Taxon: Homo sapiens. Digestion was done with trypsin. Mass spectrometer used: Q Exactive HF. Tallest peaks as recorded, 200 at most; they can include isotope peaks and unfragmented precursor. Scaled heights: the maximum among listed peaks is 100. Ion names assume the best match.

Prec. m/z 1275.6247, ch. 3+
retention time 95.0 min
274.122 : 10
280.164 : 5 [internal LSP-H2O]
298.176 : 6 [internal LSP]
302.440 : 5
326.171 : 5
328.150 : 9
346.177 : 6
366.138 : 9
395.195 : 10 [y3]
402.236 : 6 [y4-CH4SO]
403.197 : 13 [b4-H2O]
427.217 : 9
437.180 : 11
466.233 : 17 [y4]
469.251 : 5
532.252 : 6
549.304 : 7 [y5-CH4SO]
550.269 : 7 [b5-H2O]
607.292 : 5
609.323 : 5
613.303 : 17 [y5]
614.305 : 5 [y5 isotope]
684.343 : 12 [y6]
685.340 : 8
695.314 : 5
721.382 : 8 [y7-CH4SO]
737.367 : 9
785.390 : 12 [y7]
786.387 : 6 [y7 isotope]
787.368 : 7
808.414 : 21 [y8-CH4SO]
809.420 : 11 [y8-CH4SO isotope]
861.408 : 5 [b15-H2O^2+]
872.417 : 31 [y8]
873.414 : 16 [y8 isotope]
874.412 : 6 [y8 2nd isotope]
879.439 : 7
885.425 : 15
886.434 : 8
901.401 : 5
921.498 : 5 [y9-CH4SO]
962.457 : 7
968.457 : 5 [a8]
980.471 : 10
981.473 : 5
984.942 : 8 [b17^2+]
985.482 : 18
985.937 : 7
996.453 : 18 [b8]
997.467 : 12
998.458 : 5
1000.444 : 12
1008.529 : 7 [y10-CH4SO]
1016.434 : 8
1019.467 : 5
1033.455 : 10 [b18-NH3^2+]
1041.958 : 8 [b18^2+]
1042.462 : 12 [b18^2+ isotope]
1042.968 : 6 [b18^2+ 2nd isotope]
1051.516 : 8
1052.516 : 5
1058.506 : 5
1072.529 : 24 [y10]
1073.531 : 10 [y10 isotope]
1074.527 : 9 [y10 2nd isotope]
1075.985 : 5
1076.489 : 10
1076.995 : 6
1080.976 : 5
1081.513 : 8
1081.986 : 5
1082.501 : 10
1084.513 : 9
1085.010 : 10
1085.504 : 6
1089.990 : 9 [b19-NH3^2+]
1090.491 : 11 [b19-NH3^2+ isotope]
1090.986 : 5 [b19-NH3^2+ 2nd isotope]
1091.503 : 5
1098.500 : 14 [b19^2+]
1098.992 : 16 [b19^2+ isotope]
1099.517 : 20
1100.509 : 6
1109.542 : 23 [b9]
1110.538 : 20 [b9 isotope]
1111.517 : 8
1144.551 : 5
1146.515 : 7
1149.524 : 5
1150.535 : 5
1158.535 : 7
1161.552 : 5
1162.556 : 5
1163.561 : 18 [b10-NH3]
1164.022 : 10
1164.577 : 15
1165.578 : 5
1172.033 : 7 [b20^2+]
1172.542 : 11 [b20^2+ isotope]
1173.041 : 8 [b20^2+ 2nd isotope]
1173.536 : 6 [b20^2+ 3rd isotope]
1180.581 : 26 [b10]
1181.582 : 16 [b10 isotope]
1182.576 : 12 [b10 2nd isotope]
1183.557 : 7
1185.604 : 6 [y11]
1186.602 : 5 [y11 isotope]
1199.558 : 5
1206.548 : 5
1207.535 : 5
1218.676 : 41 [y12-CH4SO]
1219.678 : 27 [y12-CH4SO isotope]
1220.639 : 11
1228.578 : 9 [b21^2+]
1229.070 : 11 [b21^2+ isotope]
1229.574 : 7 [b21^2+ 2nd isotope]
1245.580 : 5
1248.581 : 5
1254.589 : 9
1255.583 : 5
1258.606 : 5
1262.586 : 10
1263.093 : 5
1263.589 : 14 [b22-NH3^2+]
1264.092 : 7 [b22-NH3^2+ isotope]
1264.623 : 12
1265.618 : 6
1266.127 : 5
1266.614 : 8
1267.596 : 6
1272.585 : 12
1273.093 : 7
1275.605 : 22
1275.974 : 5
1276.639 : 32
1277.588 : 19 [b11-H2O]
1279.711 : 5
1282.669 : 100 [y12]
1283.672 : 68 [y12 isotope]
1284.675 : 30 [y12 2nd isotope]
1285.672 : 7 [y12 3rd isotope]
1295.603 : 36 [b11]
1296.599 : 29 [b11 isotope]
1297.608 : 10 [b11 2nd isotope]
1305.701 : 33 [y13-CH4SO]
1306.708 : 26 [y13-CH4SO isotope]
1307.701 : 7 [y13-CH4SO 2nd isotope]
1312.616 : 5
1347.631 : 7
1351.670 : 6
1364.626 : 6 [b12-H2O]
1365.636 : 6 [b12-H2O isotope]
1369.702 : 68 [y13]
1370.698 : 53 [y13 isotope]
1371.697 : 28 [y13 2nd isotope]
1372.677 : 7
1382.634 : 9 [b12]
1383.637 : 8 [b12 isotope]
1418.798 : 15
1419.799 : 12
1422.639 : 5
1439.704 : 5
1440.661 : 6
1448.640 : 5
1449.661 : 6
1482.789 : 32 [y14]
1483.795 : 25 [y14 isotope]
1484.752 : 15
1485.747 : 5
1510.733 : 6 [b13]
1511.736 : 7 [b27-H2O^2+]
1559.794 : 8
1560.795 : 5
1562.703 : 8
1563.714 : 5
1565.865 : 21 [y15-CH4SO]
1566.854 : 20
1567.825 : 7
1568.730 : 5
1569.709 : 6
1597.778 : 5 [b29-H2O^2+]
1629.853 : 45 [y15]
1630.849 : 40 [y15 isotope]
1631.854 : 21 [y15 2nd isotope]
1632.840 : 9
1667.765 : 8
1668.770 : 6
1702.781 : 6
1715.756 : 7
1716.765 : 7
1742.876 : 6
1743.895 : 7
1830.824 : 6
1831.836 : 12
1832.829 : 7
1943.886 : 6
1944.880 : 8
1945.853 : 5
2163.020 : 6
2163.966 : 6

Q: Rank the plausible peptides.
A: {"FATTFYQHLADSKNDNDNIFLSPLSISTAFAM[+15.9949]TK": "near certain, 99%"}

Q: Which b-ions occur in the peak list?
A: b8, b9, b10, b11, b12, b13, b17, b18, b19, b20 and b21.

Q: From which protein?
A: Antithrombin-III (SERPINC1, P01008), residues 90 to 123.

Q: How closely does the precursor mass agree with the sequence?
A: The expected m/z is 1275.6207, making the error +3.1 ppm.

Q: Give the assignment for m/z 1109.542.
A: The signal at m/z 1109.542 corresponds to b9, namely the first 9 residues (FATTFYQHL), charge 1+.